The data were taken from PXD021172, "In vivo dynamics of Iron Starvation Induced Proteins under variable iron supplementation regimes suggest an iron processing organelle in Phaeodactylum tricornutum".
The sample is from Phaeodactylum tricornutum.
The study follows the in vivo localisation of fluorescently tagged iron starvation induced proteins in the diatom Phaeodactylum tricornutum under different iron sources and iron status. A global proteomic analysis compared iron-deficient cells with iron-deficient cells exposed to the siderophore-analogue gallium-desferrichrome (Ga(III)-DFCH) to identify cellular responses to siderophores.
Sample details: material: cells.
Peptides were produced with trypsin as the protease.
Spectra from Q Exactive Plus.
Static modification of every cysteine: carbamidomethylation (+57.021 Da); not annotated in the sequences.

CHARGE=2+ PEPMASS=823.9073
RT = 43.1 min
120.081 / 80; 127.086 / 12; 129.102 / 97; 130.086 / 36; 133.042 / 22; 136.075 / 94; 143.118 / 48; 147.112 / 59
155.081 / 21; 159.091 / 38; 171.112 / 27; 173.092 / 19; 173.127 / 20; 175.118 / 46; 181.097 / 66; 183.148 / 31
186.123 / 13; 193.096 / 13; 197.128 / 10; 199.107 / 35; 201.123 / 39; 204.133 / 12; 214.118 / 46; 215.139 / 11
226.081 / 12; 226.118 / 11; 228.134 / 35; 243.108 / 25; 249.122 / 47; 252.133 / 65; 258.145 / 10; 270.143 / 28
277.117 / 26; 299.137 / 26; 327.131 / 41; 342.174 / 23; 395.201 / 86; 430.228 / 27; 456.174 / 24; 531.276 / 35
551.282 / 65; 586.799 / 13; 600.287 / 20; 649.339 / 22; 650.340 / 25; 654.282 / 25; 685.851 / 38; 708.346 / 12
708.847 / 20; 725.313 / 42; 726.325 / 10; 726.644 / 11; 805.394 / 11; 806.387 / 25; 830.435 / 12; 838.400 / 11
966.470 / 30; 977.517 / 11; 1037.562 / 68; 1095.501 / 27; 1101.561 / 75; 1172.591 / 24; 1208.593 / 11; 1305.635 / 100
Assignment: FEPTAPM[Oxidation]NLVTGPEK [fairly high, 90%]
Mods: oxidation on M7; Molecular formula: C73H115N17O24S; Calculated mass: 1645.8022 Da; Mass error: -1.3 ppm; Matched intensity: 37%; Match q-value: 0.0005; Source protein: Beta-adaptin appendage C-terminal subdomain domain-containing protein (PtAP1/2beta, B7S4C6); Protein positions: 643-657; Protein's organism: Phaeodactylum tricornutum; Neutral mass: 1645.800 Da; Order not shown by the fragments: F1-E2, P3-T4, P6-V10, G12-E14
What each peak is:
  147.112 y1 +K
  430.228 y4 +GPE
  531.276 y5 +T
  1101.561 y10
  551.282 y10^2
  1172.591 y11 +A
  586.799 y11^2
  685.851 y13^2 +PT
  277.117 b2 +FE
  129.102 y1-18
  130.086 y1-17
  258.145 y2-18
  1037.562 y10-64
  249.122 a2
  252.133 int. PTA-18
  270.143 int. PTA
  120.081 imm. F